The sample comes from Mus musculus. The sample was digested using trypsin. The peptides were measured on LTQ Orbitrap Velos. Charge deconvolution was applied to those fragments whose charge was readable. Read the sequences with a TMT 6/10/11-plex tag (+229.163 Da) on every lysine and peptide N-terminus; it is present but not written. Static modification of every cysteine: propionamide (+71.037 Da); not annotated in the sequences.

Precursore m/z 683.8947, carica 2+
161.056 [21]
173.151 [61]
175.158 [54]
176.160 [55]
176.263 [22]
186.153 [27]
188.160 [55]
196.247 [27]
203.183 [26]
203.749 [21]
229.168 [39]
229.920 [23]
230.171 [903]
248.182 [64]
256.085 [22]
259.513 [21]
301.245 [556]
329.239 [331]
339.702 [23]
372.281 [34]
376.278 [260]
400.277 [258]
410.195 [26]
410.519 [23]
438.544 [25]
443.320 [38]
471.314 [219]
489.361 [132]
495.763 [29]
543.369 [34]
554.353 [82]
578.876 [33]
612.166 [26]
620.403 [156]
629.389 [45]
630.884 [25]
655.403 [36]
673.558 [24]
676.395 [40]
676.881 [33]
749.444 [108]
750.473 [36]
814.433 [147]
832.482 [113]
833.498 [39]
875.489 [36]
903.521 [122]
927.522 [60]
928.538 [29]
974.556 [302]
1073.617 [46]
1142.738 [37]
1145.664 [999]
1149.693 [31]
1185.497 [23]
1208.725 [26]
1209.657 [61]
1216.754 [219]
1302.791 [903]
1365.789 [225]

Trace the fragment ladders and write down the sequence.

Precursor at m/z 683.8947 and 2+, hence neutral mass 1365.775 Da.

In the y series, reading runs from the C-terminus and begins at water plus a proton (19.018):
y1 376.278: +357.260 = K(+229.16)
y2 489.361: +113.083 = L/I
y3 620.403: +131.042 = M
y4 749.444: +129.041 = E
Taking the last y ion from MH+ leaves 617.34 = a gap of unknown composition

Starting from a proton (1.007), the b series reads from the N-terminus:
b1 329.239: +328.232 = V with the terminal +229.16
b2 400.277: +71.038 = A
b3 471.314: +71.037 = A

From b 471.314, y 749.444 and the neutral mass: 147.03 = M(+15.99)

The peptide that matches is VAAM(ox)EMLK, with a calculated mass of 1365.777 Da. The mass differences alone cannot distinguish L from I.

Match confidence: 99%
Identified fragments:
y1 376.278
y2 489.361
y3 620.403
y4 749.444
b1 329.239
b2 400.277
b3 471.314
y5-CH4SO 832.482
y6-CH4SO 903.521
y7-CH4SO 974.556
b4-CH4SO 554.353
b6-CH4SO 814.433
b7-CH4SO 927.522
a1 301.245
a2 372.281
a3 443.320
whole tag 230.171